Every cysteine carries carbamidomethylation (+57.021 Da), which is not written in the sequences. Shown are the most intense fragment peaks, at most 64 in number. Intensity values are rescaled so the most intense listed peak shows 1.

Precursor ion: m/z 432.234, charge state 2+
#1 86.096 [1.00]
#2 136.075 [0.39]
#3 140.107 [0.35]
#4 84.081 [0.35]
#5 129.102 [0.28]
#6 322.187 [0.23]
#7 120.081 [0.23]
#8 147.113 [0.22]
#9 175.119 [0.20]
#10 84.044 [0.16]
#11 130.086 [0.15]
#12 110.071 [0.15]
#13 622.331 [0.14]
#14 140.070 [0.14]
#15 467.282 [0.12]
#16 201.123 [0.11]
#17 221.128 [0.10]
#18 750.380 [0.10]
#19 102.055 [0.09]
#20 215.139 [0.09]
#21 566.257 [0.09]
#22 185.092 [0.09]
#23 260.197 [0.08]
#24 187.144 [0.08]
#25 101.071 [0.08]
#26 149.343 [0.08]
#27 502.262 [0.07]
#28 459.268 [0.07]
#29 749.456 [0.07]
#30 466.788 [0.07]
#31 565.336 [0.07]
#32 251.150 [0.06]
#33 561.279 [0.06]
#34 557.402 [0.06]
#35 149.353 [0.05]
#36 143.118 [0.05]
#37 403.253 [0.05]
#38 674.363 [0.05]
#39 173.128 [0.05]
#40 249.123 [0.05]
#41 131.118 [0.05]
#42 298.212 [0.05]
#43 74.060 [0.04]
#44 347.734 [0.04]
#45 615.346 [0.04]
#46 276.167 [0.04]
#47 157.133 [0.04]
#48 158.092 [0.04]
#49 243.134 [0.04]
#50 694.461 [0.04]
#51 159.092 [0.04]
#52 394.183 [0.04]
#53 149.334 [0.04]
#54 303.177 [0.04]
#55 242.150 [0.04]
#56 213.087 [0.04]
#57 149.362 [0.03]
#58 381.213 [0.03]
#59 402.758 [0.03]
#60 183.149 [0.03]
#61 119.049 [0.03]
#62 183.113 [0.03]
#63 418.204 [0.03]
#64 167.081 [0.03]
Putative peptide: TFLPETR (prob. 0.95)
Modified residues: none | Theoretical neutral mass: 862.4549 Da | Bond coverage: 4 of 6 | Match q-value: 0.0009 | Protein: Protein ecdysoneless homolog (ECD, O95905) | Residues: 251-257 | Organism: Homo sapiens | Residues the ladder does not order: T1-F2, P4-E5
Fragment annotation:
- 74.06: a1
- 84.04: E-H2O immonium
- 86.10: L/I immonium
- 102.06: E immonium
- 120.08: F immonium
- 158.09: y1-NH3
- 175.12: y1
- 221.13: a2
- 249.12: b2
- 276.17: y2
- 502.26: y4
- 615.35: y5

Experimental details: Species listed for the study: Escherichia coli and Homo sapiens. Experimental condition: strain: A549; material: cells; treatment: no fixation; dose: 1 mM labeling reagent; time: 30 min labeling; medium: Ham's F-12K with 10% FBS. The digestion used trypsin. Fragmentation: HCD; instrument: Orbitrap Eclipse.